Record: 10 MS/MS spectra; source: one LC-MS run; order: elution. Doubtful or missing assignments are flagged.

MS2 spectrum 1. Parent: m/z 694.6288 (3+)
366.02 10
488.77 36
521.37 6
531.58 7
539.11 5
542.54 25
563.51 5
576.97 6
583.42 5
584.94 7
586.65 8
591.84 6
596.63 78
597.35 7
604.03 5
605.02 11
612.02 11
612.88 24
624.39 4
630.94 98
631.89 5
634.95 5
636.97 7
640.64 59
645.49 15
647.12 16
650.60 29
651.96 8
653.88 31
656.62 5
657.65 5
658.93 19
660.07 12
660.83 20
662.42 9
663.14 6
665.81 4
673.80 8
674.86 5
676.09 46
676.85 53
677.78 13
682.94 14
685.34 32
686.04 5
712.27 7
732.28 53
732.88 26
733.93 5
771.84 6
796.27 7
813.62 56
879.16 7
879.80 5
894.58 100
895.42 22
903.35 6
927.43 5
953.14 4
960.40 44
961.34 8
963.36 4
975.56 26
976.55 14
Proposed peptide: unassigned
Observed mass: 2080.865 Da

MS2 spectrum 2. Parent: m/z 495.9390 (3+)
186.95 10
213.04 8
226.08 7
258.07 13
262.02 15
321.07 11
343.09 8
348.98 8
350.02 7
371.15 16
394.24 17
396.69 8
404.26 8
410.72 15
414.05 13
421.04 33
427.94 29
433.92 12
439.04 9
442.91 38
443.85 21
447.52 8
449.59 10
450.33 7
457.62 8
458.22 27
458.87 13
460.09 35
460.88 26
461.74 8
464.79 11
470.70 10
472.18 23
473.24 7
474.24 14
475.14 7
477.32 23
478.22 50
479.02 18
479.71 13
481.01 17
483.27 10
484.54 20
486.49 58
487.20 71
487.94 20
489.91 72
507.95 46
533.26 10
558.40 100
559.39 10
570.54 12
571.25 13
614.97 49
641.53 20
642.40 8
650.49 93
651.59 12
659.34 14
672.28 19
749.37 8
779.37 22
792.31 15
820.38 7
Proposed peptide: GEALTVQKPGTQTR
Probability correct: 95%
Intensity explained: 38%
Observed mass: 1484.795 Da
Ions assigned:
  186.95 b2
  258.07 b3
  371.15 b4
  394.24 y7²⁺
  404.26 y3
  458.22 y8²⁺
  472.18 b5
  473.24 b5 isotope
  489.91 prec-H2O³⁺
  507.95 y9²⁺
  558.40 y10²⁺
  571.25 b6
  614.97 y11²⁺
  650.49 y12²⁺
  659.34 y6

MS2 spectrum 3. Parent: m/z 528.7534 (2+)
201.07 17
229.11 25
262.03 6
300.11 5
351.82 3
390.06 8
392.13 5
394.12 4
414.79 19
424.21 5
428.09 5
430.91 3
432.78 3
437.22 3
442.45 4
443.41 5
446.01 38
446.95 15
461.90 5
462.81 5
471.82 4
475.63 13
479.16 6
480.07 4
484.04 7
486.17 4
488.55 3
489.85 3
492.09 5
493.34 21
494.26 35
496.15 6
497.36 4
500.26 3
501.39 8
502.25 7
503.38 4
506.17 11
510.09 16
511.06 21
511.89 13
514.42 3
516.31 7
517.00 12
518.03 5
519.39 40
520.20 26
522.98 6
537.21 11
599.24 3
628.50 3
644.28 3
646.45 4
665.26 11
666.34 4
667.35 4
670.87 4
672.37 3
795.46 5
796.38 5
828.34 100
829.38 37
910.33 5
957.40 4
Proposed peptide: VEYQFQDK
Probability correct: 95%
Intensity explained: 44%
Observed mass: 1055.492 Da
Ions assigned:
  201.07 a2
  229.11 b2
  262.03 y2
  390.06 y3
  392.13 b3
  414.79 y6²⁺
  479.16 y7²⁺
  519.39 prec-H2O²⁺
  537.21 y4
  665.26 y5
  666.34 y5 isotope
  795.46 b6
  828.34 y6
  829.38 y6 isotope
  910.33 b7
  957.40 y7

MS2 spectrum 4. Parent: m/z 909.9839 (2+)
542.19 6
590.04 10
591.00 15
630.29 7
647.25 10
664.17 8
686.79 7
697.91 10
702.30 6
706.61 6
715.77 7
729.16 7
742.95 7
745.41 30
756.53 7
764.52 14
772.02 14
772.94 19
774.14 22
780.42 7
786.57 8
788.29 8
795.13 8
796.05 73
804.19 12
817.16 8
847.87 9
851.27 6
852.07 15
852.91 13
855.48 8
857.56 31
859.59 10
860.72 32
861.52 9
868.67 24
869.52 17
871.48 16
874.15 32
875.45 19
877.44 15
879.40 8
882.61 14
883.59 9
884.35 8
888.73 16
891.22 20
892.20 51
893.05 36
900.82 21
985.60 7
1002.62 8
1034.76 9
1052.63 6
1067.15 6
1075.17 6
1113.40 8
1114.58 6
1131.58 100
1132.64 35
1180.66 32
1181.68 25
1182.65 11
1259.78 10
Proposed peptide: IDTTEKPGQFSNQILK
Probability correct: 90%
Intensity explained: 28%
Observed mass: 1817.953 Da
Ions assigned:
  542.19 b5-H2O
  630.29 y11²⁺
  702.30 y6
  745.41 y13²⁺
  796.05 y14²⁺
  900.82 prec-H2O²⁺
  1034.76 y9
  1131.58 y10
  1132.64 y10 isotope
  1259.78 y11

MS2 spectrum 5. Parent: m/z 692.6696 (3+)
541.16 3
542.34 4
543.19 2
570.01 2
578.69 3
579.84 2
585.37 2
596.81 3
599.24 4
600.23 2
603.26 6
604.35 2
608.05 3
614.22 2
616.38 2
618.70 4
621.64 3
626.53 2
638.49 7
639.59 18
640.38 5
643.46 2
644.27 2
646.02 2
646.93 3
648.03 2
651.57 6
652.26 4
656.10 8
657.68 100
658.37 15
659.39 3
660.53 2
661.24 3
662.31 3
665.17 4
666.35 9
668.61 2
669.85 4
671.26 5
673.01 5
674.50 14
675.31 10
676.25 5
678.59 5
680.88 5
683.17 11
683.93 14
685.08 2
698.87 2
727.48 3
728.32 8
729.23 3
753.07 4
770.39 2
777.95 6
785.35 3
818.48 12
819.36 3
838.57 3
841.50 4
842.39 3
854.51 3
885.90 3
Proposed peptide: FYEPLDDLGLNDNIYFK
Probability correct: 40%
Observed mass: 2074.987 Da
Ions assigned:
  639.59 b11²⁺
  656.10 y11²⁺
  666.35 y5-H2O

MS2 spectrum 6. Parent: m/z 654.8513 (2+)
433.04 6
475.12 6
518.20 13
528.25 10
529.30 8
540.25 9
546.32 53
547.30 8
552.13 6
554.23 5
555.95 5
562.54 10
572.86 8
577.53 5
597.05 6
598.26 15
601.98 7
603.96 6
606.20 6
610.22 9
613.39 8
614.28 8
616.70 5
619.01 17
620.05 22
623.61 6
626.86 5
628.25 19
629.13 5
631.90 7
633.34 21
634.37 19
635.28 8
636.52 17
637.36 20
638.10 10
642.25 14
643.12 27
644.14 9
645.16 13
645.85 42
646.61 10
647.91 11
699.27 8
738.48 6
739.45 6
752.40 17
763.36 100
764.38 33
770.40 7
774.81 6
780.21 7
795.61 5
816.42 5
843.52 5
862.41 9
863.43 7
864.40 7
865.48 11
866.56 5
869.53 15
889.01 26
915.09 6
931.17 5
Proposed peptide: LADFVPLTNYR
Probability correct: 65%
Observed mass: 1307.688 Da
Ions assigned:
  528.25 b5-H2O
  546.32 b5
  547.30 b5 isotope
  598.26 y10²⁺
  643.12 b6
  644.14 b6 isotope
  645.85 prec-H2O²⁺
  738.48 b7-H2O
  763.36 y6
  764.38 y6 isotope
  862.41 y7

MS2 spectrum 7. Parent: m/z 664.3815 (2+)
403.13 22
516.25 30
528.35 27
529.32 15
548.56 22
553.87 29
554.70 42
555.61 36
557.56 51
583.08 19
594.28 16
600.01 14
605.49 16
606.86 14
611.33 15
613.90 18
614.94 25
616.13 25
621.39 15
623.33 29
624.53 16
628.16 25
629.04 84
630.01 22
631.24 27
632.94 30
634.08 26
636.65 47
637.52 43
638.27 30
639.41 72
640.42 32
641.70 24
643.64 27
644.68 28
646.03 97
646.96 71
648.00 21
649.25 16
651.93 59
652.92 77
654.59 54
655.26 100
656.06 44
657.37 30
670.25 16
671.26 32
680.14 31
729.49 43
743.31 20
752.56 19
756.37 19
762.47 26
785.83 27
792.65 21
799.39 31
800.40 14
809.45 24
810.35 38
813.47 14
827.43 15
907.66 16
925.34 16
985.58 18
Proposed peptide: TLQELQVLVER
Probability correct: 60%
Observed mass: 1326.748 Da
Ions assigned:
  403.13 y3
  516.25 y4
  557.56 y9²⁺
  613.90 y10²⁺
  655.26 prec-H2O²⁺
  743.31 y6
  925.34 b8
  985.58 y8

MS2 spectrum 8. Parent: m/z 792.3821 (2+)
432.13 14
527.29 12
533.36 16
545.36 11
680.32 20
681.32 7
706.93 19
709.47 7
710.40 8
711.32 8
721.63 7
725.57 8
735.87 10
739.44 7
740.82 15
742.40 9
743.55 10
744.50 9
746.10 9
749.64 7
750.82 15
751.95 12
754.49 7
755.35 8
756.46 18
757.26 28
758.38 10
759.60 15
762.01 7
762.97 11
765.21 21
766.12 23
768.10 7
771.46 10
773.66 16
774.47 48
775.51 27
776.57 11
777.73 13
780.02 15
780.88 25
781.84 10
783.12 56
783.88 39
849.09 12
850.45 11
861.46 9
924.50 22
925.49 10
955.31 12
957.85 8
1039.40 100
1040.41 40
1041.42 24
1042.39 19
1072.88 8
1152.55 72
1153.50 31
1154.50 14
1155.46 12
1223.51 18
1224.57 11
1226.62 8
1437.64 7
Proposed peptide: unassigned
Observed mass: 1582.750 Da

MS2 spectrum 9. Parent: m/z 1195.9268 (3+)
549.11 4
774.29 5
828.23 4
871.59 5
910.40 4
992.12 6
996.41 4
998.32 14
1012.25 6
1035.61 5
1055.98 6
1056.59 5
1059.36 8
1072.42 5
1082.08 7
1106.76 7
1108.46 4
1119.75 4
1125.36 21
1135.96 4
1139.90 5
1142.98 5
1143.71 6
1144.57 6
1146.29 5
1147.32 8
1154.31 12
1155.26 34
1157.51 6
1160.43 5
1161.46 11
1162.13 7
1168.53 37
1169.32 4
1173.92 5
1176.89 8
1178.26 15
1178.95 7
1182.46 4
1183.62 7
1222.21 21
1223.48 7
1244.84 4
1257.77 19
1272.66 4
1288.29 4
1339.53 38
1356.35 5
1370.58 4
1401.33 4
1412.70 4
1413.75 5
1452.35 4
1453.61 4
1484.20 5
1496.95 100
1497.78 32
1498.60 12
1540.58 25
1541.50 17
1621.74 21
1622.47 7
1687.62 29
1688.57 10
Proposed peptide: IVMYSPAFYAAC[Carbamidomethyl]TAGGIASC[Carbamidomethyl]GLTHMAVTPLDLVK
Probability correct: 90%
Intensity explained: 47%
Observed mass: 3584.759 Da
Ions assigned:
  871.59 y16²⁺
  992.12 y19²⁺
  998.32 y29³⁺
  1055.98 y21²⁺
  1072.42 b9
  1106.76 y22²⁺
  1125.36 y32³⁺ or b10-H2O
  1143.71 b10
  1222.21 y24²⁺
  1257.77 y25²⁺
  1339.53 y26²⁺
  1401.33 b27²⁺
  1412.70 y27²⁺
  1496.95 y29²⁺
  1540.58 y30²⁺
  1621.74 y31²⁺
  1687.62 y32²⁺

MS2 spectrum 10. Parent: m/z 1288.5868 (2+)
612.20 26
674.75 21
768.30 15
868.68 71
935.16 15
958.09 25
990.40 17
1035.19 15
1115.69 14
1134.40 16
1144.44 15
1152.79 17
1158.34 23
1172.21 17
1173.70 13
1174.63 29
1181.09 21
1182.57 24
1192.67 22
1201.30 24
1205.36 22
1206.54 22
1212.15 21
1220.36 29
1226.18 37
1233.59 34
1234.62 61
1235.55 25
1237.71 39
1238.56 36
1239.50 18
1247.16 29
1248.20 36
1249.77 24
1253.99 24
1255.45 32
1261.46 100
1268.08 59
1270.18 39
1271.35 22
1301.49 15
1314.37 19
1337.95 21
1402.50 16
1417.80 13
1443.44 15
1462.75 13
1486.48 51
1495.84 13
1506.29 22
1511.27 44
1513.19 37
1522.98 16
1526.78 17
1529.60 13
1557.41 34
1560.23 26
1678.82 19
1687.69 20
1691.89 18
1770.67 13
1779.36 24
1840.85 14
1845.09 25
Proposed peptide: unidentified
Observed mass: 2575.159 Da

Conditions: Peptides were generated by digestion with trypsin. Fragmentation technique: CID. Fragments were measured at unit resolution, so match them within 0.5 m/z.